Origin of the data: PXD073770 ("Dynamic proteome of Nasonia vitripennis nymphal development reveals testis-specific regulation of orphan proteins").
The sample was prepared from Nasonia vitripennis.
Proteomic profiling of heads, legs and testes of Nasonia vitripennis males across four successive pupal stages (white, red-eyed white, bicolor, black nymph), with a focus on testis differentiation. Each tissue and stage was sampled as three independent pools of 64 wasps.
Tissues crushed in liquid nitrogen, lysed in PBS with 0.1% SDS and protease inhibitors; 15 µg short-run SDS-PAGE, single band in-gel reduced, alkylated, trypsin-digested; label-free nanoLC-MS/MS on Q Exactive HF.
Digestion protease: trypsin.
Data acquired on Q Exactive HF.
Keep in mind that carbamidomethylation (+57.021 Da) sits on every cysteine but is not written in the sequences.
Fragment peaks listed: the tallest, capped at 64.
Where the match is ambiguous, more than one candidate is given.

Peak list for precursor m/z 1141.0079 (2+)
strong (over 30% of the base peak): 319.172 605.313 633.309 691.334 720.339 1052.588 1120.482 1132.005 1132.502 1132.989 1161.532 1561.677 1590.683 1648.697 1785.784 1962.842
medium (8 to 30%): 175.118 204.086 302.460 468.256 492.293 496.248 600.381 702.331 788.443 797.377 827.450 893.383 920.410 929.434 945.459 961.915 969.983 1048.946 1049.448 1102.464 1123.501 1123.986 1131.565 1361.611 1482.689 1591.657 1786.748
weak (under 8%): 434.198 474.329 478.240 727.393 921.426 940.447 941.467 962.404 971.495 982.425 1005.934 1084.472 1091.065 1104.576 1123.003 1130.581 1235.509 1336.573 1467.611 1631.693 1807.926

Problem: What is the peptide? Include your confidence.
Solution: LASSHHSPQTDAENDSGLDGSR (confident)

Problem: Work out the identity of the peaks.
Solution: 1561.677: y15, 1132.502: p-NH3++, 319.172: y3, 720.339: b7, 1648.697: y16, 691.334: y7, 1132.005: p-H2O++, 1120.482: y11, 633.309: b6, 1962.842: b19, 1590.683: b15, 1785.784: y17, 1161.532: b11, 605.313: a6, 496.248: b5, 1049.448: y10, 702.331: b7-H2O, 468.256: a5, 893.383: y17++, 175.118: y1, 945.459: b9, 1102.464: y11-H2O, 961.915: y18++, 1361.611: b13, 1048.946: y20++, 920.410: y9, 1336.573: y13, 478.240: b5-H2O, 1235.509: y12, 1631.693: y16-NH3, 1084.472: y21++, 434.198: y4

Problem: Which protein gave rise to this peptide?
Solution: Microtubule-associated protein (A0A7M7PY68), residues 15 to 36 (shared; other genes: 3).

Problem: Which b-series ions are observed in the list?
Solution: b5, b6, b7, b9, b11, b13, b15 and b19.

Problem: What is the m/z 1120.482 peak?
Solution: m/z 1120.482 corresponds to y11, i.e. the last 11 residues (AENDSGLDGSR), charge 1+.

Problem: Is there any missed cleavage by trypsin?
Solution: Zero.